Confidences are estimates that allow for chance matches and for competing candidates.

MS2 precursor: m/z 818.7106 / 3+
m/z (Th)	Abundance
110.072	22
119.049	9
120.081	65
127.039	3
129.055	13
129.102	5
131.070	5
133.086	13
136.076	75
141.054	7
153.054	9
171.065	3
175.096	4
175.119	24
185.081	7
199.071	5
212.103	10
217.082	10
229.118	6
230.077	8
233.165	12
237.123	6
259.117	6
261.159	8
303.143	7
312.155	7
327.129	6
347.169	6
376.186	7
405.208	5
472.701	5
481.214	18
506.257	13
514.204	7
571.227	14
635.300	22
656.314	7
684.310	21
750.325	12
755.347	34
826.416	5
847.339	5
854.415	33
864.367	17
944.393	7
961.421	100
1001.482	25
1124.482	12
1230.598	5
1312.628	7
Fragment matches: y(1) +R 175.119, y(3) +TE 405.208, y(4) +T 506.257, y(5) +E 635.300, y(6) +D 750.325, y(7) +N 864.367, y(8) +P 961.421, y(8)++ 481.214, y(9) +Y 1124.482, b(2) +DN 230.077, b(4) +FH 514.204, b(5) +G 571.227, b(6) +L 684.310, b(7) +A 755.347, b(8) +V 854.415, b(9) +F 1001.482, y(7)-NH3 847.339, y(8)-NH3 944.393, y(8)-NH3++ 472.701, b(12)-H2O 1312.628, a(6) 656.314, a(8) 826.416, int(DT-H2O) 199.071, int(PN) 212.103, int(DT) 217.082, int(LD) 229.118, int(FL-CO) 233.165, int(FL) 261.159, int(PND) 327.129, int(FLD) 376.186, imm. H 110.072, imm. F 120.081, imm. Y 136.076
Best candidate: DNFHGLAVFLDTYPNDETTER - 99%
PTMs: none
Chemical formula: C108H156N28O38
Calculated mass: 2453.1135 Da
Matched intensity: 84%
Protein match: Lman2 protein (Lman2, B0BNG3)
Protein positions: 154-174
Taxon: Rattus norvegicus
Order not shown by the fragments: D1-N2, F3-H4, L10-T12, T19-E20

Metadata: Sample: Rattus norvegicus. Sample conditions: method: nanoLC-MS/MS, data-dependent acquisition, label-free. Digestion: trypsin.